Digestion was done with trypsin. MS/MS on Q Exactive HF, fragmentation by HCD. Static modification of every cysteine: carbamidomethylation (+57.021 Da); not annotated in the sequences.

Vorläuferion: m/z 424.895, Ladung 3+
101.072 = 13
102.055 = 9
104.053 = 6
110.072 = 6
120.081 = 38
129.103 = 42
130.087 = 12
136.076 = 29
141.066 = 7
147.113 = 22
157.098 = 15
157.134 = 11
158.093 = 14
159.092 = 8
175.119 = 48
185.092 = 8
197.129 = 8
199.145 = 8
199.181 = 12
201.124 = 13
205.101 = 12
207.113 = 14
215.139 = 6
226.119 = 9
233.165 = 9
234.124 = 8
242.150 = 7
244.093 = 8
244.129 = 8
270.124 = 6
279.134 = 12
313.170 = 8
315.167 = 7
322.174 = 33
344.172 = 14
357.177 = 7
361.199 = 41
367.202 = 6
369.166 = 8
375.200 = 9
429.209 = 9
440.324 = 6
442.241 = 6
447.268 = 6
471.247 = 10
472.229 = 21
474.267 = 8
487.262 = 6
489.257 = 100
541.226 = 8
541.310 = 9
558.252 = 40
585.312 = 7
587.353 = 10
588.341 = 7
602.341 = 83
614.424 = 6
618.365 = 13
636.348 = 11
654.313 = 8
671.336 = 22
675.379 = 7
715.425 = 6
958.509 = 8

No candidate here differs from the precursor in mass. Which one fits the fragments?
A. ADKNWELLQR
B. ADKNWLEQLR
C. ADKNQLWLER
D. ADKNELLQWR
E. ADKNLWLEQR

D (ADKNELLQWR). How many b and y ions does each candidate match? 4 for A, 4 for B, 5 for C, 10 for D and 4 for E.

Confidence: 99%
Peak annotations:
  101.072 Q immonium
  102.055 E immonium
  158.093 y1-NH3
  159.092 W immonium
  175.119 y1
  242.150 internal LQ
  244.093 internal NE
  244.129 internal DK
  315.167 b3
  344.172 y2-NH3
  357.177 internal NEL
  361.199 y2
  429.209 b4
  471.247 y7-NH3²⁺
  472.229 y3-NH3
  489.257 y3
  541.226 b5-NH3
  541.310 internal LLQW
  558.252 b5
  585.312 y4-NH3
  602.341 y4
  654.313 b6-NH3
  671.336 b6
  715.425 y5
  958.509 y7